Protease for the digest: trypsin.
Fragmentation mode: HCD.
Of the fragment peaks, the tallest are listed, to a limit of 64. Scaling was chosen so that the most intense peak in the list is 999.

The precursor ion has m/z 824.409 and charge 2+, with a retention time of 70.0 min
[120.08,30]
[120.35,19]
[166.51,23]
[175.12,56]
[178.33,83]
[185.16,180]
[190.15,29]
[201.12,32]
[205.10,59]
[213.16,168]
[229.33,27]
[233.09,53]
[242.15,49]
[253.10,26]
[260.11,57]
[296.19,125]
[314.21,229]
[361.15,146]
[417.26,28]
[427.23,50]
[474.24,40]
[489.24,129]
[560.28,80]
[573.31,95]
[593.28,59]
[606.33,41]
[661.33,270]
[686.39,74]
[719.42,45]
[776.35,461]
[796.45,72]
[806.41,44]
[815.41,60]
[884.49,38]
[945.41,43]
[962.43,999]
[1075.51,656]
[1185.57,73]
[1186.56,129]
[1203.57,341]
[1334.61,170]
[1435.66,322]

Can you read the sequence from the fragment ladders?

In neutral form, the 2+ precursor at m/z 824.409 has a mass of 1646.803 Da.

In the y series, reading runs from the C-terminus and begins at water plus a proton (19.018):
y1 175.12: +156.10 = R
y ion 489.24: +314.12 = perhaps Q + W (order unknown)
y ion 560.28: +71.04 = A
y ion 661.33: +101.05 = T
y ion 776.35: +115.02 = D
y ion 962.43: +186.08 = W
y ion 1075.51: +113.08 = L/I
y ion 1203.57: +128.06 = Q
y ion 1334.61: +131.04 = M
y ion 1435.66: +101.05 = T
Taking the last y ion from MH+ leaves 212.15 = perhaps L/I + V (order unknown)

b ions, from the N-terminus, starting at a proton (1.007):
b2 213.16: +212.15 = perhaps L/I + V (order unknown)
b3 314.21: +101.05 = T
b5 573.31: +259.10 = perhaps M + Q (order unknown)
b6 686.39: +113.08 = L/I

Combined: [212.15]TMQLWDTA[314.12]R. These steps give only the mass of each gap. Each L may be isoleucine.

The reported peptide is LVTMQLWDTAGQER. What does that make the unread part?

LV weighs 212.152, for the gap of 212.15.
GQE weighs 314.123, for the gap of 314.12.
Calculated mass 1646.809 Da; observed 1646.803 Da.

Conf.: 0.99
Ions assigned:
962.43 y8+
1075.51 y9+
776.35 y7+
1203.57 y10+
1435.66 y12+
661.33 y6+
314.21 b3+
185.16 a2+
1334.61 y11+
213.16 b2+
361.15 internal-TMQ
489.24 y4+
296.19 b3-H2O+
573.31 b5+
560.28 y5+
686.39 b6+
1185.57 y10-H2O+
815.41 precursor-H2O++
205.10 internal-TM-CO
593.28 y10-H2O++
260.11 internal-MQ
175.12 y1+
233.09 internal-TM
427.23 b4-H2O+
242.15 internal-QL
945.41 y8-NH3+
474.24 internal-TMQL
201.12 internal-VT